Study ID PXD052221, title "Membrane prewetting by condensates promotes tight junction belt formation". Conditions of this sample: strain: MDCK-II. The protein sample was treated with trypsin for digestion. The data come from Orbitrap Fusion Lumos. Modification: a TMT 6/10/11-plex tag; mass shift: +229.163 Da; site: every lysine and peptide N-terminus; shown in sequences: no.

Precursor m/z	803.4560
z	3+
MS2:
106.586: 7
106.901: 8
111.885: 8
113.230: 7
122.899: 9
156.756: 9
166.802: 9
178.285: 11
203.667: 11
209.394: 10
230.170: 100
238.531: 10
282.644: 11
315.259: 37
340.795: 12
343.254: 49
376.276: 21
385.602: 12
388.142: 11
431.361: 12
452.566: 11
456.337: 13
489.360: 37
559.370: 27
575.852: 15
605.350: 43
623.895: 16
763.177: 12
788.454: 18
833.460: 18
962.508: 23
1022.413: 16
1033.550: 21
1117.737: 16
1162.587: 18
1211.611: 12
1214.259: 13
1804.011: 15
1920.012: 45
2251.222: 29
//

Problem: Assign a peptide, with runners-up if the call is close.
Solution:
1. IFDIDEAEEGVKDLK (very high, 99%)

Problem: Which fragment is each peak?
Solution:
230.170 → whole tag
315.259 → a1
343.254 → b1
376.276 → y1
489.360 → y2
559.370 → y6^2+
605.350 → b3
623.895 → y7^2+
788.454 → y10^2+
833.460 → b5
962.508 → b6
1033.550 → b7
1117.737 → y6
1162.587 → b8
1804.011 → y12
1920.012 → b13

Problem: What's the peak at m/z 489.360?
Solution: The peak at m/z 489.360 is y2: the last 2 residues (LK), charge 1+.

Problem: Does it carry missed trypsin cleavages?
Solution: 1, after K12.